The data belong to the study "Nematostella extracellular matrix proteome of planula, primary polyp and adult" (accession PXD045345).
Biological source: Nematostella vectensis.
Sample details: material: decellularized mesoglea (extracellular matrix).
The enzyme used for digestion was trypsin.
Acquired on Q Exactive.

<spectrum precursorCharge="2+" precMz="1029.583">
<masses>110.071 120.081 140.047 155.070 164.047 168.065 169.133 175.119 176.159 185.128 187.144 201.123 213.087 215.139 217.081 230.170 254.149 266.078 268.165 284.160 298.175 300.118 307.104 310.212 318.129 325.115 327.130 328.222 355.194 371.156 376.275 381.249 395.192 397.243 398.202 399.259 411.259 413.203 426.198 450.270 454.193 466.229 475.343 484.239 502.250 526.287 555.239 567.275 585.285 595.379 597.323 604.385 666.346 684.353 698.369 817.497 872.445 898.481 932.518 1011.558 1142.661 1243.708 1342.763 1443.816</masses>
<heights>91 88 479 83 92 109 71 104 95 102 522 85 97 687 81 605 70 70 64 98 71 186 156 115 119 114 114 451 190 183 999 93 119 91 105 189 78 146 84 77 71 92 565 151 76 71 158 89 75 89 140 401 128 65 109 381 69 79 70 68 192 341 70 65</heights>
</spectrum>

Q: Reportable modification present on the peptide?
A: Yes, report a TMT 6/10/11-plex tag on K17.

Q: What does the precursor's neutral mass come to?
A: 2057.151 Da, obtained as 2 × (m/z − 1.00728).

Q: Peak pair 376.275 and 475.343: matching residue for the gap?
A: With a residue mass of 99.068, valine (V) matches the gap of 99.068.

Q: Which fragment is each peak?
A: 376.28 y(1) +K[+229.1629] | 475.34 y(2) +V | 604.39 y(3) +E | 817.50 y(5) +NV | 932.52 y(6) +D | 1142.66 y(8) +IP | 1243.71 y(9) +T | 1342.76 y(10) +V | 1443.82 y(11) +T | 215.14 b(2) +TI | 328.22 b(3) +L | 399.26 b(4) +A | 310.21 b(3)-H2O | 381.25 b(4)-H2O | 597.32 b(6)-H2O | 698.37 b(7)-H2O | 898.48 b(9)-H2O | 187.14 a(2) | 185.13 internal LA | 201.12 internal TV | 213.09 internal PD | 217.08 internal SE | 300.12 internal SET-H2O | 318.13 internal SET | 327.13 internal PDN | 411.26 internal VTIP | 426.20 internal PDNV | 555.24 internal PDNVE | 230.17 whole tag

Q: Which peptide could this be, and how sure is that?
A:
1. TILASETVTIPDNVEVK[+229.1629] (high, 99%)

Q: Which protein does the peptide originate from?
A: Large ribosomal subunit protein uL6 (NEMVEDRAFT_v1g242566, A7S3C2), residues 3 to 19.